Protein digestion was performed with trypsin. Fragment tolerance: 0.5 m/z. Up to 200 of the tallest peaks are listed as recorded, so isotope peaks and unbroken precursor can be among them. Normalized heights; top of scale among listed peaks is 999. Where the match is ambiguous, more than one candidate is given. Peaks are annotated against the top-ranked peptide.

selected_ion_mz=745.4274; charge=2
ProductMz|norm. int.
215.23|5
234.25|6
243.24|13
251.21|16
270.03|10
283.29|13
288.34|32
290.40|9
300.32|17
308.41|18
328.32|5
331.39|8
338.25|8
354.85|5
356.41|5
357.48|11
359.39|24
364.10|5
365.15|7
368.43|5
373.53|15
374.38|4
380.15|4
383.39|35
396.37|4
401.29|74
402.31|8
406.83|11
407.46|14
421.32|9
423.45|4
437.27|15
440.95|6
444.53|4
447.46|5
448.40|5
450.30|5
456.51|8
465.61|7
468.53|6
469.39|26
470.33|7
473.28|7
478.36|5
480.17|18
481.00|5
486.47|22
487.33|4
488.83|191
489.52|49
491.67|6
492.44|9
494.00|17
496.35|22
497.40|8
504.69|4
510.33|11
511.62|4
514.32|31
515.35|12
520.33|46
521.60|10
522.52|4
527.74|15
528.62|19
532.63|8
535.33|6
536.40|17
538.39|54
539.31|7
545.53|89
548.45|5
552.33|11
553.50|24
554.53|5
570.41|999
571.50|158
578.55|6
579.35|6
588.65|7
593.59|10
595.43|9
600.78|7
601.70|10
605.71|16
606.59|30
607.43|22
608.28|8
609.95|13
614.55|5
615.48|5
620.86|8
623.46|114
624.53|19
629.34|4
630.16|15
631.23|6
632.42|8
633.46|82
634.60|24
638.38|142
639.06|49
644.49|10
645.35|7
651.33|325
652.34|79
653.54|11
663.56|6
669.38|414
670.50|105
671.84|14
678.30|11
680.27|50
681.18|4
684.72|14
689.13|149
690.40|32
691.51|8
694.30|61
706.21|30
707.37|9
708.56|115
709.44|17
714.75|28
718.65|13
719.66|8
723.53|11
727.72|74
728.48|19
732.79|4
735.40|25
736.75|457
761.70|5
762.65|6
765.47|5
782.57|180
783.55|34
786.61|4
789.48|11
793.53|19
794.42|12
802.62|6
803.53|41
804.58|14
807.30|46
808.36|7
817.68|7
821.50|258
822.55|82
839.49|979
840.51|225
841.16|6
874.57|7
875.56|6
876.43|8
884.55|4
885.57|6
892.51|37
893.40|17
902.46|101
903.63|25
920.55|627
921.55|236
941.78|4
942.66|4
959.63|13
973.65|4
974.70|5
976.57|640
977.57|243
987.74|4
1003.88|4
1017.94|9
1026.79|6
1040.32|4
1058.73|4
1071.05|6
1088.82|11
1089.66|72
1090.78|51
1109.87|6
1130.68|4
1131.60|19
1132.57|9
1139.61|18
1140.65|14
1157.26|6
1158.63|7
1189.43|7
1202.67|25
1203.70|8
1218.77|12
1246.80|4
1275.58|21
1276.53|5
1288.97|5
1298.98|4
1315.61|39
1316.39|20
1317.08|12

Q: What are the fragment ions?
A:
m/z 288.34: y2
m/z 359.39: y3
m/z 570.41: y5
m/z 669.38: y6
m/z 782.57: y7
m/z 839.49: y8
m/z 976.57: y9
m/z 488.83: y9^2
m/z 1089.66: y10
m/z 545.53: y10^2
m/z 638.38: y12^2
m/z 689.13: y13^2
m/z 401.29: b4
m/z 514.32: b5
m/z 651.33: b6
m/z 708.56: b7
m/z 821.50: b8
m/z 920.55: b9
m/z 1202.67: b12
m/z 496.35: b5-H2O
m/z 633.46: b6-H2O
m/z 690.40: b7-H2O
m/z 803.53: b8-H2O
m/z 902.46: b9-H2O
m/z 623.46: a6
m/z 892.51: a9
m/z 736.75: precursor-H2O^2
m/z 402.31: b4+i
m/z 497.40: b5-H2O+i
m/z 515.35: b5+i
m/z 571.50: y5+i
m/z 634.60: b6-H2O+i
m/z 670.50: y6+i
m/z 691.51: b7-H2O+i
m/z 709.44: b7+i
m/z 783.55: y7+i
m/z 804.58: b8-H2O+i
m/z 840.51: y8+i
m/z 903.63: b9-H2O+i
m/z 921.55: b9+i
m/z 977.57: y9+i
m/z 1090.78: y10+i
m/z 1203.70: b12+i

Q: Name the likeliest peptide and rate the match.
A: ITGEIHGLVPNALR (confidence 0.99)